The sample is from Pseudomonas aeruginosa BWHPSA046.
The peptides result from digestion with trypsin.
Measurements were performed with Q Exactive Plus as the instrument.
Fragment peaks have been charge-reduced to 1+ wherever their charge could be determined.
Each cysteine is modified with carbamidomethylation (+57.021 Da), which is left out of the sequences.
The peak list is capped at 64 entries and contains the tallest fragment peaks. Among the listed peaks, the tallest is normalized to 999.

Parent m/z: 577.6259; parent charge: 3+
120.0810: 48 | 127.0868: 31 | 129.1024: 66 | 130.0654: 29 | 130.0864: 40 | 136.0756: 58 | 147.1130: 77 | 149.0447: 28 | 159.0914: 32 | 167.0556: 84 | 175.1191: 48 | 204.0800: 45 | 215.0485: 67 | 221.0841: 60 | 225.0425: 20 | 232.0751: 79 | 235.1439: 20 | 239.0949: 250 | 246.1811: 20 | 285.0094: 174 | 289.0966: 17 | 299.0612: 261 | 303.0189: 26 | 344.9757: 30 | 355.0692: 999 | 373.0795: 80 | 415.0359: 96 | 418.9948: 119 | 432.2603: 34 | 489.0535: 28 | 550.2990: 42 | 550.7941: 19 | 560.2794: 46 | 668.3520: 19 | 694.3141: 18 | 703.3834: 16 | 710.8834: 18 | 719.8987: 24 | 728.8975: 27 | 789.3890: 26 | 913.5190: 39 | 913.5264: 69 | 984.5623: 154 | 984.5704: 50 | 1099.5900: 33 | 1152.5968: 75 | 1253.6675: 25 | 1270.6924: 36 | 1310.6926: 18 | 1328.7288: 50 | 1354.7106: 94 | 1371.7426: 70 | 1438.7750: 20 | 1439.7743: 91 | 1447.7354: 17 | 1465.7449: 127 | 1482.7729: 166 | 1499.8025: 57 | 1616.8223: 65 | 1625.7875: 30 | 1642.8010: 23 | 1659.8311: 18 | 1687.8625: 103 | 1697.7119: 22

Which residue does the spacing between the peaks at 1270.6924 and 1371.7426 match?
Here the gap is 101.0502, a match for threonine (T) with its residue mass of 101.0477.

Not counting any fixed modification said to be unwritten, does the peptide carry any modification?
Yes, the peptide carries carbamylation on K5.

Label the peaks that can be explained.
147.1130 → y1
246.1811 → y2
432.2603 → y3
703.3834 → y5
913.5264 → y7
984.5623 → y8
1099.5900 → y9
550.2990 → y9^2+
1270.6924 → y10
1371.7426 → y11
1499.8025 → y12
1659.8311 → y13
232.0751 → b2
129.1024 → y1-H2O
130.0864 → y1-NH3
1253.6675 → y10-NH3
1354.7106 → y11-NH3
1482.7729 → y12-NH3
1642.8010 → y13-NH3
204.0800 → a2
668.3520 → int. PIRDW
159.0914 → imm W

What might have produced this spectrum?
ACQTK[+43.0058]DAPIRDWVK (90%)